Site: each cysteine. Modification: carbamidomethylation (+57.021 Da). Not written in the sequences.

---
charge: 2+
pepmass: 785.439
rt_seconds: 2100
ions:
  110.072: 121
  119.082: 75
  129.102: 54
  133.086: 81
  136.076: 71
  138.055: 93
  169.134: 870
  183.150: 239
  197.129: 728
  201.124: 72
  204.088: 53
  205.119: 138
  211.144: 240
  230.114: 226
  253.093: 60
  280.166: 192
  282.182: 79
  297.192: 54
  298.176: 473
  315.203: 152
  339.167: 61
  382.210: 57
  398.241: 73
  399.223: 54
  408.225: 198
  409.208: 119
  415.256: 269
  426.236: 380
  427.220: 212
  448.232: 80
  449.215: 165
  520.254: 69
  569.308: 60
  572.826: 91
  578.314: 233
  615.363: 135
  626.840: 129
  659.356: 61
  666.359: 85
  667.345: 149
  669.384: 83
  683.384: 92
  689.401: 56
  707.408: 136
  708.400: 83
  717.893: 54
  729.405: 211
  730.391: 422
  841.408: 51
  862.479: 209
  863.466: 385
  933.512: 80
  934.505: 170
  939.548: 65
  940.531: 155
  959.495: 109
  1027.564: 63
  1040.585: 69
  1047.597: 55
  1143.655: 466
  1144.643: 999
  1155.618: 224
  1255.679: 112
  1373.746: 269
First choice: PVTQPLAPVHN[Deamidated]PISV (confidence 0.99)
Modifications: deamidation on N11
Bonds covered: 11 of 14
Protein: Beta-casein (CSN2, P05814)
Position in protein: 212-226
Species: Homo sapiens
Stretches of unproven order: P1-V2, P8-V9, S14-V15
Explained peaks: imm. H (110.072); a2 (169.134); int PL-CO (183.150); b2 (197.129); int VT (201.124); y2 (205.119); int PL (211.144); int TQ (230.114); int HN[Deamidated] (253.093); b3-H2O (280.166); int PLA (282.182); b3 (298.176); a4 (398.241); b4-H2O (408.225); b4-NH3 (409.208); y4 (415.256); b4 (426.236); int PVHN[Deamidated] (449.215); b11-H2O++ (569.308); y11++ (572.826); b11++ (578.314); int PLAPVH (615.363); b12++ (626.840); int PVHN[Deamidated]PI (659.356); y6 (667.345); b13++ (683.384); b7-H2O (689.401); b7 (707.408); b14-H2O++ (717.893); y8 (863.466); y9 (934.505); b10 (1040.585); y10 (1047.597); y11 (1144.643); b11 (1155.618); y12-NH3 (1255.679); y13 (1373.746)

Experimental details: Organism(s): Homo sapiens. Breast milk peptide extracts analysed by HPLC-high resolution MS/MS on a Q Exactive instrument; peptides matched to bovine milk proteins. Sample conditions: material: breast milk. Peptide fragmentation: HCD.